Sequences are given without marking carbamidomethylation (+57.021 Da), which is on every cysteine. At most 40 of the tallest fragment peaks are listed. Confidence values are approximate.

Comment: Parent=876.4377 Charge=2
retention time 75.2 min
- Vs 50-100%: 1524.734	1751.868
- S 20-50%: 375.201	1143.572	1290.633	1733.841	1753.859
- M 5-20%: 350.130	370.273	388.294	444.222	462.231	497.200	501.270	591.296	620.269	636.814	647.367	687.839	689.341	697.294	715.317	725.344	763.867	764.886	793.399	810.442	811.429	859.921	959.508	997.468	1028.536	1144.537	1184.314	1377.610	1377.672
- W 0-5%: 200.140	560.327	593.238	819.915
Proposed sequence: NLFSFDAFYSGDKLK
Confidence: confident
Mods: none
Error: +2.4 ppm
Protein's organism: Flavobacterium johnsoniae
Precursor neutral mass: 1750.861 Da
Ions assigned: {"388.29": "y(3)", "647.37": "y(6)", "810.44": "y(7)", "1028.54": "y(9)", "1143.57": "y(10)", "1290.63": "y(11)", "1377.67": "y(12)", "689.34": "y(12)^2", "1524.73": "y(13)", "375.20": "b(3)", "462.23": "b(4)", "793.40": "y(7)-17", "636.81": "y(11)-18^2", "444.22": "b(4)-18", "591.30": "b(5)-18", "200.14": "a(2)", "1751.87": "parent", "497.20": "int FSFD"}

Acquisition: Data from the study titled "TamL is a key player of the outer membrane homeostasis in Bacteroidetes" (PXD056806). Sample source (organism): Flavobacterium johnsoniae. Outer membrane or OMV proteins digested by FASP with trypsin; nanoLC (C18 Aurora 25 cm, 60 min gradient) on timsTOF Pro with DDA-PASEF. Sample details: medium: CYE medium. The peptides come from proteins digested with trypsin. Instrument used: timsTOF Pro.